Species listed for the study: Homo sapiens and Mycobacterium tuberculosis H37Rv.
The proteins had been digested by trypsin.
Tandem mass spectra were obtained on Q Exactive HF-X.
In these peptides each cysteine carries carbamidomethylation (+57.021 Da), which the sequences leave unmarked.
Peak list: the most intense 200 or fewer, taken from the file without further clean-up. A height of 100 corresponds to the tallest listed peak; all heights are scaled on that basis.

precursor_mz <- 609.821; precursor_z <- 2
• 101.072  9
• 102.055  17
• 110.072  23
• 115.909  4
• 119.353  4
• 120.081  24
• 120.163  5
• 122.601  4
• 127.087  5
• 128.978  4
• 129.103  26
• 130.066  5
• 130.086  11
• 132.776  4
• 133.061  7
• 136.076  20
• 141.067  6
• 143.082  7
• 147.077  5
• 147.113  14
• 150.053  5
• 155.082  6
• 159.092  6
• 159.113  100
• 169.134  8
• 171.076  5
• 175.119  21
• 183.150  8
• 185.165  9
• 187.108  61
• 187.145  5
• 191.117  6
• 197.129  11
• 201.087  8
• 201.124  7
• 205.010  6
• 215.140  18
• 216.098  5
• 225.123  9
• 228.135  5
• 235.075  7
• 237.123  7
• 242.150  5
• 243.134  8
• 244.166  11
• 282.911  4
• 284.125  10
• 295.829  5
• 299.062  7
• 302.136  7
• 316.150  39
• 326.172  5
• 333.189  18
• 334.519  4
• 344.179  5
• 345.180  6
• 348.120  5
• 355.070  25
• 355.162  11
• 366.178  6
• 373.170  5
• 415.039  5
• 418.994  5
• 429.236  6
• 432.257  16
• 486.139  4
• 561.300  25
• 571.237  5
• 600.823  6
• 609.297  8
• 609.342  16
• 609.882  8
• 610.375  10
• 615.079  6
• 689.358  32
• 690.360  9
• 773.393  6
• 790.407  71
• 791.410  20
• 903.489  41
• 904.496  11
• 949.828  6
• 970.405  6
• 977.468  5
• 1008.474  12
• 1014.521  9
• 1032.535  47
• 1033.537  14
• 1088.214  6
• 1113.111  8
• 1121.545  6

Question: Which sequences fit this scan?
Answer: {"SVELTQEVSAR": 0.99}

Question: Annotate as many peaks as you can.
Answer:
| m/z | ion |
|---|---|
| 101.072 | Q immonium |
| 102.055 | E immonium |
| 159.113 | a2 |
| 175.119 | y1 |
| 187.108 | b2 |
| 187.145 | int(LT-CO) |
| 197.129 | int(LT-H2O) |
| 215.140 | int(LT) |
| 225.123 | int(EL-H2O) |
| 243.134 | int(EL) |
| 316.150 | b3 |
| 333.189 | y3 |
| 345.180 | y6^2 |
| 429.236 | b4 |
| 432.257 | y4 |
| 561.300 | y5 |
| 689.358 | y6 |
| 690.360 | y6 M+1 |
| 790.407 | y7 |
| 791.410 | y7 M+1 |
| 903.489 | y8 |
| 904.496 | y8 M+1 |
| 1014.521 | y9-H2O |
| 1032.535 | y9 |
| 1033.537 | y9 M+1 |

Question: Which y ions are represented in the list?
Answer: y1, y3, y4, y5, y6, y7, y8 and y9.

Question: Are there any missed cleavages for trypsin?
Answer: None.

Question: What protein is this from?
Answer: Conserved protein (Rv3369, O50398, Mycobacterium tuberculosis), residues 10 to 20.